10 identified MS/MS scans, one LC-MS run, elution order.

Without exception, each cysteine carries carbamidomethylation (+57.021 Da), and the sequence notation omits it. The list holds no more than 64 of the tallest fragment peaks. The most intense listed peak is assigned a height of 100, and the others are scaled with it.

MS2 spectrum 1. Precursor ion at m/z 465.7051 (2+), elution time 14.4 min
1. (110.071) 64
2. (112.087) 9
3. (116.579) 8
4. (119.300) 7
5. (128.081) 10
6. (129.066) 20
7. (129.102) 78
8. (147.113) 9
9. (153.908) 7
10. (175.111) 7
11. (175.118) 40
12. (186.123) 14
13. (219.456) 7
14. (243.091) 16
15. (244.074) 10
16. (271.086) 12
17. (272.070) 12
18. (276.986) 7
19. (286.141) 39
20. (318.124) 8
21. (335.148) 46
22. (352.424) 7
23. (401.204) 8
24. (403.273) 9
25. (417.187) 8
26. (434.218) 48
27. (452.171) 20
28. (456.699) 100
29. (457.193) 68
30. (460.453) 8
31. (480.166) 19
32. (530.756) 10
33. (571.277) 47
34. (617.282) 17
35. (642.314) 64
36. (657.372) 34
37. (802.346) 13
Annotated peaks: 175.118 y1 | 335.148 y2 | 434.218 y3 | 571.277 y4 | 286.141 y4^2 | 642.314 y5 | 802.346 y6 | 318.124 y2-NH3 | 417.187 y3-NH3 | 271.086 b2-H2O | 272.070 b2-NH3 | 480.166 b4-NH3 | 456.699 precursor-H2O^2 | 457.193 precursor-NH3^2 | 110.071 immonium H | 112.087 immonium R-NH3
Candidates:
1) QCAHVCR, 0.99
Modifications: only the fixed ones
Formula: C35H59N15O11S2
Precursor error: -0.4 ppm
Bonds covered: 6 of 6
Taxon: Glycine max

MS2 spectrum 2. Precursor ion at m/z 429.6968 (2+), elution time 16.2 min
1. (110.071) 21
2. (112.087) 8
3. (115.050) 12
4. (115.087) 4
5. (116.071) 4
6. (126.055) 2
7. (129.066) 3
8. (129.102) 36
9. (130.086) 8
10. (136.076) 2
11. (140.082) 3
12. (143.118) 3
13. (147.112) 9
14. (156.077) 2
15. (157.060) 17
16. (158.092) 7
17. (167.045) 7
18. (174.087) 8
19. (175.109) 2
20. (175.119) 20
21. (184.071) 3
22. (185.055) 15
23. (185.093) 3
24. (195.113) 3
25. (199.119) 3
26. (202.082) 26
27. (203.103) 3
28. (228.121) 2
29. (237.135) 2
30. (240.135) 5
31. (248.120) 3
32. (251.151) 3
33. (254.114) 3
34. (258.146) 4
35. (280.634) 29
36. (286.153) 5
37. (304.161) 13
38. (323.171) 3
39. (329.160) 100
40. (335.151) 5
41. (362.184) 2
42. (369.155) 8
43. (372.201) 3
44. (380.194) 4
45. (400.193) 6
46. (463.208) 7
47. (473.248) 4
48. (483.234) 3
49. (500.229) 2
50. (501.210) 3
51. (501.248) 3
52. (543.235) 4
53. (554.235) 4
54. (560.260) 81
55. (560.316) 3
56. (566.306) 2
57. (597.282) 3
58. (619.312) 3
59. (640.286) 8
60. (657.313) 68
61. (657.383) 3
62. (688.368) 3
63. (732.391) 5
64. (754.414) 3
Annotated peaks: 175.119 y1 | 335.151 y2 | 463.208 y3 | 560.260 y4 | 280.634 y4^2 | 657.313 y5 | 329.160 y5^2 | 202.082 b2 | 158.092 y1-NH3 | 543.235 y4-NH3 | 640.286 y5-NH3 | 184.071 b2-H2O | 185.055 b2-NH3 | 174.087 a2 | 195.113 int. PP | 323.171 int. PPQ | 112.087 immonium R-NH3
Candidates:
1) SNPPQCR, 0.98
Modifications: only the fixed ones
Formula: C33H55N13O12S
Precursor error: -2.7 ppm
Bonds covered: 5 of 6

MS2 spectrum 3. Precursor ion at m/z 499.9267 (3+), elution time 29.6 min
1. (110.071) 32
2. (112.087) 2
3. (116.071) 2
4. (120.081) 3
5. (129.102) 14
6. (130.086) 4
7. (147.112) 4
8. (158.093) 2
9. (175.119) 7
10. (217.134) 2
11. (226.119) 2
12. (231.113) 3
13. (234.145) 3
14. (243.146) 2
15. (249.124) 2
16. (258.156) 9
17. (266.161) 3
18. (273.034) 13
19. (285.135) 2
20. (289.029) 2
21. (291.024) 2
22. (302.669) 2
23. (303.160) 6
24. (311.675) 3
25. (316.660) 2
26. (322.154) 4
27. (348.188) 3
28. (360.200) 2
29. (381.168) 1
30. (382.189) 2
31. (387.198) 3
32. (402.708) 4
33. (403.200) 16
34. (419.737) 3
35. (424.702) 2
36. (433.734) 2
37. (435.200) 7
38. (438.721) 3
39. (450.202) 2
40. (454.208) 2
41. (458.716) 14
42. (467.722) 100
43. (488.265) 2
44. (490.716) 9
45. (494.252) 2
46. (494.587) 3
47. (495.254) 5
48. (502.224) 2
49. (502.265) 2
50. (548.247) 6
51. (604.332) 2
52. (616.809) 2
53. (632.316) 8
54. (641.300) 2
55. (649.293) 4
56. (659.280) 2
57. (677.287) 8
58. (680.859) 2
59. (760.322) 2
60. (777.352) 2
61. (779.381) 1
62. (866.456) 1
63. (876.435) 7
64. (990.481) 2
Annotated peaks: 147.112 y1 | 234.145 y2 | 348.188 y3 | 495.254 y4 | 632.316 y5 | 316.660 y5^2 | 779.381 y6 | 876.435 y7 | 438.721 y7^2 | 990.481 y8 | 616.809 y10^2 | 680.859 y11^2 | 266.161 b2 | 311.675 b5^2 | 360.200 b6^2 | 866.456 b7 | 433.734 b7^2 | 502.265 b8^2 | 129.102 y1-H2O | 130.086 y1-NH3 | 604.332 b5-H2O | 302.669 b5-H2O^2 | 303.160 b5-NH3^2 | 494.252 precursor-NH3^3 | 382.189 int. PFH | 110.071 immonium H | 120.081 immonium F | 494.587 precursor-NH3^3+i
Candidates:
1) HKNKNPFHFNSK, 0.99
Modifications: none
Formula: C68H100N22O17
Precursor error: -3.6 ppm
Bonds covered: 10 of 11

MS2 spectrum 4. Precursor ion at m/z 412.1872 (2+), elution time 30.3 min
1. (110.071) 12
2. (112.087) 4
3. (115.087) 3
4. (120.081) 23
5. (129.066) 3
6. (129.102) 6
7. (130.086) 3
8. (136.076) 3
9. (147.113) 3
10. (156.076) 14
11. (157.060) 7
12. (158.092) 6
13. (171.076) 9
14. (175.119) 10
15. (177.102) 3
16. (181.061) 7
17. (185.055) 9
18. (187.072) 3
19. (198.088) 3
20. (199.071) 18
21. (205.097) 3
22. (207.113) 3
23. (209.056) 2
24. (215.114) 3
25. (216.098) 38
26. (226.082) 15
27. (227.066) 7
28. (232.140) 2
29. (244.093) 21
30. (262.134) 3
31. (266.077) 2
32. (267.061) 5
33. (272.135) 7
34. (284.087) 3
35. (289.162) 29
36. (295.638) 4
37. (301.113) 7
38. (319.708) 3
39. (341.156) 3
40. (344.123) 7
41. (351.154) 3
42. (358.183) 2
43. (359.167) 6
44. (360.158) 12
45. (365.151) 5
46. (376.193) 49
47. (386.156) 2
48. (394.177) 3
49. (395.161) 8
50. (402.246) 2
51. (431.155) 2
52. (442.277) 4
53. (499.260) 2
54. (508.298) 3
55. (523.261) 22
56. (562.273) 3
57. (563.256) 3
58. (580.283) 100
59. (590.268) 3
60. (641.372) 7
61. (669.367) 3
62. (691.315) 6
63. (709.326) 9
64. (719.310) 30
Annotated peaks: 175.119 y1 | 232.140 y2 | 289.162 y3 | 376.193 y4 | 523.261 y5 | 262.134 y5^2 | 580.283 y6 | 709.326 y7 | 244.093 b2 | 301.113 b3 | 158.092 y1-NH3 | 215.114 y2-NH3 | 272.135 y3-NH3 | 358.183 y4-H2O | 359.167 y4-NH3 | 562.273 y6-H2O | 563.256 y6-NH3 | 691.315 y7-H2O | 226.082 b2-H2O | 227.066 b2-NH3 | 284.087 b3-NH3 | 431.155 b4-NH3 | 216.098 a2 | 177.102 int. GF-CO | 187.072 int. EG | 205.097 int. GF | 112.087 immonium R-NH3 | 120.081 immonium F
Candidates:
1) NEGFSGGR, 0.99
Modifications: none
Formula: C33H50N12O13
Precursor error: -2.6 ppm
Bonds covered: 7 of 7

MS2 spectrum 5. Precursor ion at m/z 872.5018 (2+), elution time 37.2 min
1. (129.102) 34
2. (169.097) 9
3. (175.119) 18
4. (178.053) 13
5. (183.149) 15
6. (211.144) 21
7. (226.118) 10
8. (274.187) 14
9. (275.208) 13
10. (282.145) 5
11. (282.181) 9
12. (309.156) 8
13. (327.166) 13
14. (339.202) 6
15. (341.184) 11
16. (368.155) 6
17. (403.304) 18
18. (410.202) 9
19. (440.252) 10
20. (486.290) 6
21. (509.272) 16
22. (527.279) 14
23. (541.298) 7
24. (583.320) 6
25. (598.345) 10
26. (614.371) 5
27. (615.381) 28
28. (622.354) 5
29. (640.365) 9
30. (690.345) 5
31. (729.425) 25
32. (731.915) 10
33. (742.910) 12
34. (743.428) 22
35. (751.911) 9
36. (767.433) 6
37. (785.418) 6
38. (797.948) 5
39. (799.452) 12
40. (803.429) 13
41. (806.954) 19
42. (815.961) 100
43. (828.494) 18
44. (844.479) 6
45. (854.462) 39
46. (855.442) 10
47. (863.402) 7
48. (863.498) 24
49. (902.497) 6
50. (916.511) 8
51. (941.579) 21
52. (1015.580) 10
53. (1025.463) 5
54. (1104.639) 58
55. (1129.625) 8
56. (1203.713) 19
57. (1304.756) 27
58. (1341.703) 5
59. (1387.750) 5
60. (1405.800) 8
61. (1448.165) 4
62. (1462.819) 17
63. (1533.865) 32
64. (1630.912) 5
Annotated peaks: 275.208 y2 | 403.304 y3 | 615.381 y5 | 729.425 y6 | 828.494 y7 | 941.579 y8 | 1104.639 y9 | 1203.713 y10 | 1304.756 y11 | 1405.800 y12 | 1462.819 y13 | 731.915 y13^2 | 1533.865 y14 | 767.433 y14^2 | 1630.912 y15 | 815.961 y15^2 | 211.144 b2 | 282.181 b3 | 339.202 b4 | 440.252 b5 | 541.298 b6 | 640.365 b7 | 803.429 b8 | 916.511 b9 | 1015.580 b10 | 1129.625 b11 | 1341.703 b13 | 799.452 b15^2 | 129.102 y1-H2O | 806.954 y15-H2O^2 | 622.354 b7-H2O | 785.418 b8-H2O | 183.149 a2 | 863.498 precursor-H2O^2 | 169.097 int. PA | 226.118 int. PAG | 327.166 int. PAGT | 341.184 int. PDK | 527.279 int. PAGTTV
Candidates:
1) IPAGTTVYLVNPDKKK, 0.99
Modifications: none
Formula: C80H134N20O23
Precursor error: -2.3 ppm
Bonds covered: 14 of 15
Taxon: Glycine max

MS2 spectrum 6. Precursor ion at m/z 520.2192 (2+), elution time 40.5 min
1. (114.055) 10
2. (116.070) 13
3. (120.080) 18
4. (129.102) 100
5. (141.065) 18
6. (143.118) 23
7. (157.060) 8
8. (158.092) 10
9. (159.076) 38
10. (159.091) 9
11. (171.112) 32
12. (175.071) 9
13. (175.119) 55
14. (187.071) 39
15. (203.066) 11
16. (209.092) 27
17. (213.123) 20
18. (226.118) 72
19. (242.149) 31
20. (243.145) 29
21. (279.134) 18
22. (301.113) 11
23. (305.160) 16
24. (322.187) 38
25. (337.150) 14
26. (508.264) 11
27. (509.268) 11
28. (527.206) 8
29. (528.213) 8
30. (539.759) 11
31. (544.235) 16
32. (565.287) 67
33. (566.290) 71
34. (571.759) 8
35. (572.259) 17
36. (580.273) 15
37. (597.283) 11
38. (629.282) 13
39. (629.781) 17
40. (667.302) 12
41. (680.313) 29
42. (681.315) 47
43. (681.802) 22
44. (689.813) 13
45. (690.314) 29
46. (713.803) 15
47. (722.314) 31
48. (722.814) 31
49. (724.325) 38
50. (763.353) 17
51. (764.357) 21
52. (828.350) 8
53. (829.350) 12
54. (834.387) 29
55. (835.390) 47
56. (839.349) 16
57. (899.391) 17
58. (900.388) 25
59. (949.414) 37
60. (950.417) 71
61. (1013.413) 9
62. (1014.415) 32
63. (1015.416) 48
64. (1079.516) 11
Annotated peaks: 175.119 y1 | 322.187 y2 | 580.273 y4 | 667.302 y5 | 724.325 y6 | 839.349 y7 | 114.055 b1 | 158.092 y1-NH3 | 305.160 y2-NH3 | 120.080 immonium F
Candidates:
1) (+42.01)-ASDGSEEFR, 0.90
Modifications: acetylation on the N-terminus
Formula: C42H62N12O19
Precursor error: -1.5 ppm
Bonds covered: 7 of 8
Apparently also in the isolation window: IGENKDAM(+15.99)DGWFR/3 at m/z 518.90, with 171.112 b2 | 508.264 y3 | 565.287 y4 | 680.313 y5 | 1013.413 y8

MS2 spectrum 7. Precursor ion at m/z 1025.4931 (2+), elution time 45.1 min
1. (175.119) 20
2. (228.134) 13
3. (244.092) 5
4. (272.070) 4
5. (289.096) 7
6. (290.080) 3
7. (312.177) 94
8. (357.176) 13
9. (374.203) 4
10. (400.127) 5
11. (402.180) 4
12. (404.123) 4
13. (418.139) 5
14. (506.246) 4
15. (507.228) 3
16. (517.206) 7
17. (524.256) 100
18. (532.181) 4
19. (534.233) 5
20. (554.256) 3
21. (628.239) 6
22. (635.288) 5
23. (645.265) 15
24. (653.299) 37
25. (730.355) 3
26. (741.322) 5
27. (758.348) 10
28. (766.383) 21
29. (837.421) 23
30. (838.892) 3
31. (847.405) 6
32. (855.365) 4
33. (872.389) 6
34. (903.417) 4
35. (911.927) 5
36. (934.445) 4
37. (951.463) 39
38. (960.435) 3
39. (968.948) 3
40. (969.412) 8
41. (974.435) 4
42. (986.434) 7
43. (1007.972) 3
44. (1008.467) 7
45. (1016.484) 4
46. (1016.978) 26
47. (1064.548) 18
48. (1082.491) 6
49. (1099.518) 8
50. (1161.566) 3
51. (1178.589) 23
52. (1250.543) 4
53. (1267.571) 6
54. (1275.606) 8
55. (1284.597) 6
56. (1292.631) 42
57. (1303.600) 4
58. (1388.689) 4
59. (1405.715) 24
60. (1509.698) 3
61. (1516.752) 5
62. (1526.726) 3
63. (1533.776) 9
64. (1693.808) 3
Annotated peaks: 175.119 y1 | 312.177 y2 | 524.256 y4 | 653.299 y5 | 766.383 y6 | 837.421 y7 | 951.463 y8 | 1064.548 y9 | 1178.589 y10 | 1292.631 y11 | 1405.715 y12 | 1533.776 y13 | 1693.808 y14 | 847.405 y14^2 | 911.927 y15^2 | 968.948 y16^2 | 228.134 b2 | 357.176 b3 | 517.206 b4 | 645.265 b5 | 758.348 b6 | 872.389 b7 | 986.434 b8 | 1099.518 b9 | 1284.597 b11 | 1526.726 b13 | 506.246 y4-H2O | 507.228 y4-NH3 | 635.288 y5-H2O | 1161.566 y10-NH3 | 1275.606 y11-NH3 | 1388.689 y12-NH3 | 1516.752 y13-NH3 | 838.892 y14-NH3^2 | 903.417 y15-NH3^2 | 960.435 y16-NH3^2 | 628.239 b5-NH3 | 741.322 b6-NH3 | 855.365 b7-NH3 | 969.412 b8-NH3 | 1082.491 b9-NH3 | 1267.571 b11-NH3 | 1509.698 b13-NH3 | 730.355 a6 | 1016.484 precursor-H2O^2 | 1016.978 precursor-NH3^2 | 244.092 int. NE | 272.070 int. EC-H2O | 289.096 int. CQ | 290.080 int. EC | 400.127 int. ECQ-H2O | 402.180 int. CQL | 404.123 int. NEC | 418.139 int. ECQ | 532.181 int. NECQ
Candidates:
1) LNECQLNNLNALEPDHR, 0.99
Modifications: only the fixed ones
Formula: C84H136N28O30S
Precursor error: +0.9 ppm
Bonds covered: 15 of 16
Taxon: Glycine max

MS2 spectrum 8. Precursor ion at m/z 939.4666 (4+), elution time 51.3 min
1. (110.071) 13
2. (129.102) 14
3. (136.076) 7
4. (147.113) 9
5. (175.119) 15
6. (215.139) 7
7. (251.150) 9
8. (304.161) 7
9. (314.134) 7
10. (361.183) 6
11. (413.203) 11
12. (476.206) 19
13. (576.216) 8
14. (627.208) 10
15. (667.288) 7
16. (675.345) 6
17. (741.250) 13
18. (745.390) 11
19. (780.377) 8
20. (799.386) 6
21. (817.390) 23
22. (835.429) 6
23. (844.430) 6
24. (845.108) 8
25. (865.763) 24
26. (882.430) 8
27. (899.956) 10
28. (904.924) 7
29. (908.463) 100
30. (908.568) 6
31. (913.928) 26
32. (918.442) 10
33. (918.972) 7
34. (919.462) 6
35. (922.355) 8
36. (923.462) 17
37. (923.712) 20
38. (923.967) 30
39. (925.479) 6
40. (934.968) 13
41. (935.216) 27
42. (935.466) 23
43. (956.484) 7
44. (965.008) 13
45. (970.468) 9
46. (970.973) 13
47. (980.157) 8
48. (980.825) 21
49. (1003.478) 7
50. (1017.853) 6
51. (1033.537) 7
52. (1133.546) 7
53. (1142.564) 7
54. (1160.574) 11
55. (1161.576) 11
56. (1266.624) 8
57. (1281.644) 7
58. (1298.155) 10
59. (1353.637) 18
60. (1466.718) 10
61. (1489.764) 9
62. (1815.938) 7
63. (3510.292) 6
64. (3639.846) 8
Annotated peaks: 147.113 y1 | 1003.478 y8 | 1489.764 y12 | 745.390 y12^2 | 1815.938 y16 | 908.463 y16^2 | 965.008 y17^2 | 1033.537 y18^2 | 1298.155 y23^2 | 865.763 y23^3 | 980.157 y26^3 | 1017.853 y27^3 | 576.216 b5 | 817.390 b7 | 918.442 b8 | 1160.574 b10 | 913.928 b16^2 | 970.468 b17^2 | 1133.546 b21^2 | 129.102 y1-H2O | 899.956 y16-NH3^2 | 956.484 y17-NH3^2 | 799.386 b7-H2O | 1142.564 b10-H2O | 904.924 b16-H2O^2 | 923.462 precursor-CH4SO^4 | 934.968 precursor-H2O^4 | 935.216 precursor-NH3^4 | 215.139 int. IT | 251.150 int. IH | 667.288 int. PGDM(+15.99)IH | 110.071 immonium H | 136.076 immonium Y | 923.712 precursor-CH4SO^4+i | 923.967 precursor-CH4SO^4+2i | 935.466 precursor-NH3^4+i | 970.973 b17^2+i | 1161.576 b10+i
Candidates:
1) ESETEKITLEPGDM(+15.99)IHIPAGTPLYIVNRDENEK, 0.90
Modifications: oxidation on M14
Formula: C162H260N42O58S
Precursor error: -0.9 ppm
Bonds covered: 11 of 32

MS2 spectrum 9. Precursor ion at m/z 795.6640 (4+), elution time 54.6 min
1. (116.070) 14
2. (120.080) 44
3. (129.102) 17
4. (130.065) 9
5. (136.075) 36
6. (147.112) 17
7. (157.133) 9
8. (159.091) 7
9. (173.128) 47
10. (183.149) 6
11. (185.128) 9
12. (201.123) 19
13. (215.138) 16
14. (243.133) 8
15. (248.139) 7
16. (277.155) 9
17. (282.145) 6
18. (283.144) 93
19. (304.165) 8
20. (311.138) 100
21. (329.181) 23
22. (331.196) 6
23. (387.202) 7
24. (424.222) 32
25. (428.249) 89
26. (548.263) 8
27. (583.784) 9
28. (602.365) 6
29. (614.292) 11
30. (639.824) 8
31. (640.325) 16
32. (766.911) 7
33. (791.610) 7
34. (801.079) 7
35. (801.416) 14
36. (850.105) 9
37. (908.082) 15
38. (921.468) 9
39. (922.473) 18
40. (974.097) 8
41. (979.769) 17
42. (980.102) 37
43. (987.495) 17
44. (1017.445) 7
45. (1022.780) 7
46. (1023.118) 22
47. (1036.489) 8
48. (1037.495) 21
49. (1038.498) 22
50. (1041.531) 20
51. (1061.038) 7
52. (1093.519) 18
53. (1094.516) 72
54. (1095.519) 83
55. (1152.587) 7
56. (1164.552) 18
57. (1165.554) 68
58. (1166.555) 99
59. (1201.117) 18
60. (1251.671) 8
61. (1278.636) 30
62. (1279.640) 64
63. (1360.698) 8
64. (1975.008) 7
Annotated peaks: 147.112 y1 | 331.196 y3 | 428.249 y4 | 1041.531 y9 | 1251.671 y11 | 766.911 y14^2 | 1152.587 y21^2 | 1201.117 y22^2 | 801.079 y22^3 | 850.105 y23^3 | 201.123 b2 | 329.181 b3 | 921.468 b17^2 | 129.102 y1-H2O | 1061.038 b20-H2O^2 | 173.128 a2 | 282.145 int. PPS | 304.165 int. FGV | 614.292 int. PSKWD | 120.080 immonium F | 159.091 immonium W | 801.416 y22^3+i
Candidates:
1) SIQFGVFPSTLRPGCPPSPIPSKWDPPSK, 0.90
Modifications: only the fixed ones
Formula: C147H223N37O40S
Precursor error: -0.2 ppm
Bonds covered: 12 of 28

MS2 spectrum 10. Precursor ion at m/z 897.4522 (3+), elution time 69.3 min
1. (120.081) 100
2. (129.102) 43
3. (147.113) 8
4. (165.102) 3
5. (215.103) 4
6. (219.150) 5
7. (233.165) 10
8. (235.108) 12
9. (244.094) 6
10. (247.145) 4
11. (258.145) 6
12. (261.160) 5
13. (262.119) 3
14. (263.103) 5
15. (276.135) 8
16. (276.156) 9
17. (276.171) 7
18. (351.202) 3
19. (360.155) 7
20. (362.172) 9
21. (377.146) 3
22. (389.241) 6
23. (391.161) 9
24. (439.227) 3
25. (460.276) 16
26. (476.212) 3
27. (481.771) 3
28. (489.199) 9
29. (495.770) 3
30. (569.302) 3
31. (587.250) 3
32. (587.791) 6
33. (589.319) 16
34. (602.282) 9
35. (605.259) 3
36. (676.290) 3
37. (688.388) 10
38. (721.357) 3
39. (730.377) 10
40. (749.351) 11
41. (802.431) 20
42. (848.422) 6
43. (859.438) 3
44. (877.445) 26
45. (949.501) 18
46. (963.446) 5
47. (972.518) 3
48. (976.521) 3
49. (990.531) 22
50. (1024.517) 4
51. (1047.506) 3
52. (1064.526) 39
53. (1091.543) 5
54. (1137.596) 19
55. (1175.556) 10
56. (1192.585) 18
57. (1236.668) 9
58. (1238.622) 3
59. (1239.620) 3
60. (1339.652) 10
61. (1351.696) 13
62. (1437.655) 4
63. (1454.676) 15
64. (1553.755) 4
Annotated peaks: 147.113 y1 | 276.156 y2 | 389.241 y3 | 460.276 y4 | 589.319 y5 | 688.388 y6 | 802.431 y7 | 949.501 y8 | 1064.526 y9 | 1192.585 y10 | 1339.652 y11 | 1454.676 y12 | 1553.755 y13 | 261.160 b2 | 877.445 b7 | 439.227 b7^2 | 990.531 b8 | 495.770 b8^2 | 1137.596 b9 | 569.302 b9^2 | 1236.668 b10 | 1351.696 b11 | 129.102 y1-H2O | 258.145 y2-H2O | 1047.506 y9-NH3 | 1175.556 y10-NH3 | 587.791 y10-H2O^2 | 1437.655 y12-NH3 | 859.438 b7-H2O | 972.518 b8-H2O | 233.165 a2 | 215.103 int. VD | 219.150 int. FV-CO | 235.108 int. FD-CO | 244.094 int. QD | 247.145 int. FV | 262.119 int. FN | 263.103 int. FD | 276.135 int. FQ | 276.171 int. FK | 360.155 int. PFD | 362.172 int. FVD | 377.146 int. DFN | 391.161 int. DFQ | 476.212 int. DFNV | 489.199 int. PFDE | 602.282 int. PFDEL | 749.351 int. PFDELF | 120.081 immonium F
Candidates:
1) LFKPFDELFVDFQDFNVEALEK, 0.99
Modifications: none
Formula: C129H184N26O37
Precursor error: +1.2 ppm
Bonds covered: 16 of 21

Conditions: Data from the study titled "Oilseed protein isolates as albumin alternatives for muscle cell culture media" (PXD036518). Proteolysis: trypsin. The spectra come from Orbitrap Exploris 480, and fragmentation was by HCD.